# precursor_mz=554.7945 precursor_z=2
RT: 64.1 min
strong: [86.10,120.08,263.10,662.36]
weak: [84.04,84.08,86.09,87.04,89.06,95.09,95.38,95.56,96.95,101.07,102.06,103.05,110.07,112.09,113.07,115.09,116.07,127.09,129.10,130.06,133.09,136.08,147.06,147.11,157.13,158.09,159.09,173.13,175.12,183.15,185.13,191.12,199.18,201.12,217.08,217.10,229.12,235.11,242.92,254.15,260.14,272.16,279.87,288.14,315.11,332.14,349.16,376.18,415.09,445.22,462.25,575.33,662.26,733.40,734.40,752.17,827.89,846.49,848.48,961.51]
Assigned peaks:
y1+ 175.12
y2+ 349.16
y3+ 462.25
y4+ 575.33
y5+ 662.36
y6+ 733.40
y7+ 846.49
y8+ 961.51
b2+ 263.10
b3+ 376.18
y1-NH3+ 158.09
y2-NH3+ 332.14
y3-NH3+ 445.22
a2+ 235.11
LA-CO internal 157.13
SI-CO internal 173.13
LA internal 185.13
SI internal 201.12
DL internal 229.12
LAS-H2O internal 254.15
LC[+71.0371]-CO internal 260.14
LAS internal 272.16
LC[+71.0371] internal 288.14
imm. L/I 86.10
imm. R-NH3 112.09
imm. F 120.08
Peptide matches:
  FDLASILC[+71.0371]R [probable, 90%]
PTMs: propionamide on C8
Molecular formula: C49H81N13O14S
Precursor error: -0.2 ppm
Explained intensity: 74%
Backbone bonds with an ion: 8 of 8
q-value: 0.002
Measured neutral mass: 1107.574 Da
Stretches of unproven order: none

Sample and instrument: Enzyme used for proteolysis: trypsin. Which fragmentation method? HCD.